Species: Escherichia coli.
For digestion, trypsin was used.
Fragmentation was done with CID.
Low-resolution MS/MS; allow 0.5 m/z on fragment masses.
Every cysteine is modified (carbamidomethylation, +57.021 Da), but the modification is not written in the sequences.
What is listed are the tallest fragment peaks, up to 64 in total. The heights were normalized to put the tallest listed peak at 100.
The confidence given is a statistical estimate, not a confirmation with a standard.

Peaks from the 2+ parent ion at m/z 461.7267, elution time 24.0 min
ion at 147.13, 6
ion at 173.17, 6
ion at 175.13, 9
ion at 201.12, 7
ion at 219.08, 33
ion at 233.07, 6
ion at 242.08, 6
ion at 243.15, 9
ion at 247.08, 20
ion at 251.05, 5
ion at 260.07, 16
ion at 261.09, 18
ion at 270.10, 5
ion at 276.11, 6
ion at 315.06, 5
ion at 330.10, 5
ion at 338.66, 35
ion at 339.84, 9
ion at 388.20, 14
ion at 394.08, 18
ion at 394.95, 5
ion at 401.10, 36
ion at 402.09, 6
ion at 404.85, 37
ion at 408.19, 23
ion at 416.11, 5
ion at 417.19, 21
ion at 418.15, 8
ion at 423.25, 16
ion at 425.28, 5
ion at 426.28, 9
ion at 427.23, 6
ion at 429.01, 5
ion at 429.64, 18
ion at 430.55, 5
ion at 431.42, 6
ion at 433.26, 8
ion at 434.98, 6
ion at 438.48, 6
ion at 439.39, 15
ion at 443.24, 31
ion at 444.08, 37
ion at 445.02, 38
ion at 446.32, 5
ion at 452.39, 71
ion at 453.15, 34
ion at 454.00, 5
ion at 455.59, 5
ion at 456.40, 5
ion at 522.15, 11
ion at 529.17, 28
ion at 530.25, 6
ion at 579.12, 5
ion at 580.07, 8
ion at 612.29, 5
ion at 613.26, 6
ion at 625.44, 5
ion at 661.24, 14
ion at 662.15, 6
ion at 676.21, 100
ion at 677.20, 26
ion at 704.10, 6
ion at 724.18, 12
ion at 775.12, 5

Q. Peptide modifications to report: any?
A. Yes, the peptide has oxidation on M3.

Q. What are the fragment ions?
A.
175.13	y1 +R
401.10	y3 +PE
529.17	y4 +Q
676.21	y5 +M[Oxidation]
338.66	y5++
388.20	y6++ +V
247.08	b2 +FV
394.08	b3 +M[Oxidation]
522.15	b4 +Q
219.08	a2
452.39	precursor-H2O++
394.95	b3 isotope
402.09	y3 isotope
530.25	y4 isotope
677.20	y5 isotope

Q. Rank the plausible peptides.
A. FVM[Oxidation]QPER
Reliability: very high, 98%

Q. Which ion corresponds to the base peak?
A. It is y5 at m/z 676.21: the last 5 residues (MQPER), charge 1+.

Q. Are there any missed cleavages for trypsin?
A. The peptide contains none.